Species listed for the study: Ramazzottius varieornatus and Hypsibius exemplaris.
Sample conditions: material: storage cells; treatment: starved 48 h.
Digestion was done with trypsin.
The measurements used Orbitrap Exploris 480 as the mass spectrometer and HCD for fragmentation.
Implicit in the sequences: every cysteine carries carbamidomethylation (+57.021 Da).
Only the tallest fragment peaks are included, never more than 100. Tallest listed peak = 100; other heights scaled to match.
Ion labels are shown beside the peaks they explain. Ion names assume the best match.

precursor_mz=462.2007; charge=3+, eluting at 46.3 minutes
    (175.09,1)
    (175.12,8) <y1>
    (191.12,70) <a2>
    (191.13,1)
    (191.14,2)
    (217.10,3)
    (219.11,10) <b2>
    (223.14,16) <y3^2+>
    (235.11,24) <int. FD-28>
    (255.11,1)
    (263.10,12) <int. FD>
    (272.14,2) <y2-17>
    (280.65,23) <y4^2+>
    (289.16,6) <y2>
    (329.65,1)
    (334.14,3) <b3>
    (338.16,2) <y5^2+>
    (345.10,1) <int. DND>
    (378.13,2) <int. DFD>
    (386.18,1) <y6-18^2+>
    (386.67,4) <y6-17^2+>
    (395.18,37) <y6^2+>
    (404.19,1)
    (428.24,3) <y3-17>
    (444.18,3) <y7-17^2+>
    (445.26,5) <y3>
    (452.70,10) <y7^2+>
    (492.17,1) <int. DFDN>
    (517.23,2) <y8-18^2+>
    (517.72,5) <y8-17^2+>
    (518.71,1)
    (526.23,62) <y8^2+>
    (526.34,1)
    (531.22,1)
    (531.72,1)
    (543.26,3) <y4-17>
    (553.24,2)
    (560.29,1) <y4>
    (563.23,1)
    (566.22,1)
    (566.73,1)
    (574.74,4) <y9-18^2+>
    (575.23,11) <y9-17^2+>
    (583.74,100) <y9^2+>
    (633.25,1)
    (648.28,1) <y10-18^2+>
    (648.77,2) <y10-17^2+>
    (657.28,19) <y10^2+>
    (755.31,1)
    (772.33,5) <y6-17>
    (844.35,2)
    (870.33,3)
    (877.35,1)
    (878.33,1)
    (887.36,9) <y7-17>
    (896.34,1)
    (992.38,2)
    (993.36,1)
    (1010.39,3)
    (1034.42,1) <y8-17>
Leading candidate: AFDFDNDDRNR (prob. 0.99)
Elemental formula: C57H81N19O22 | Precursor mass error: -0.1 ppm | Intensity explained: 93% | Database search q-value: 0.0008 | Protein match: Uncharacterized protein (RvY_16785-1, A0A1D1VZR5) | Residues: 22-32